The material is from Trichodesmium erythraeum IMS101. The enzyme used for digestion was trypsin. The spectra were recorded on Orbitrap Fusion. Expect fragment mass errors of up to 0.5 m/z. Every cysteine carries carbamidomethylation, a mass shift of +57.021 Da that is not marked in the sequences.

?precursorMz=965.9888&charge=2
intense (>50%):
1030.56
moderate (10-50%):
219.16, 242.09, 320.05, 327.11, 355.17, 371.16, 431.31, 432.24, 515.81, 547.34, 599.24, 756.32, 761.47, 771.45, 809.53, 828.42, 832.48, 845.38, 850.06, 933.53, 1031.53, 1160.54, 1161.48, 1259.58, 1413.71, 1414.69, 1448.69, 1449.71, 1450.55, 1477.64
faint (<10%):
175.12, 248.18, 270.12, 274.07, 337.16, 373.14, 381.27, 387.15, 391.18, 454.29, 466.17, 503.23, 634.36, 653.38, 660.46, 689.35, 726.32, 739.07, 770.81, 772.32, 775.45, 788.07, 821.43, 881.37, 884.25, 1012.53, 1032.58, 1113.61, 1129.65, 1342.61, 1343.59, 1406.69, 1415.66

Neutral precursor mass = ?
Multiplying (m/z − 1.00728) by 2 gives a neutral mass of 1929.963 Da.

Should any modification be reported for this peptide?
Yes, it has oxidation on M7.

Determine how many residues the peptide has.
It contains 19 residues.

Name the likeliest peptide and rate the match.
  SGPLVAM[Oxidation]VWEGEGVVASAR - firm, 98%

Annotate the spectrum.
175.12 [y1]; 503.23 [y5]; 845.38 [y9]; 1160.54 [y11]; 1259.58 [y12]; 1406.69 [y13]; 1477.64 [y14]; 242.09 [b3]; 355.17 [b4]; 454.29 [b5]; 771.45 [b8]; 387.15 [y4-NH3]; 828.42 [y9-NH3]; 337.16 [b4-H2O]; 327.11 [a4]; 1161.48 [y11 isotope]

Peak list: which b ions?
b3, b4, b5 and b8.

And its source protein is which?
Nucleoside diphosphate kinase (ndk, Q116S1), residues 67 to 85.

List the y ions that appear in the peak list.
y1, y5, y9, y11, y12, y13 and y14.

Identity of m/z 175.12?
The peak at m/z 175.12 is assigned to y1, which represents the last residue (R), charge 1+.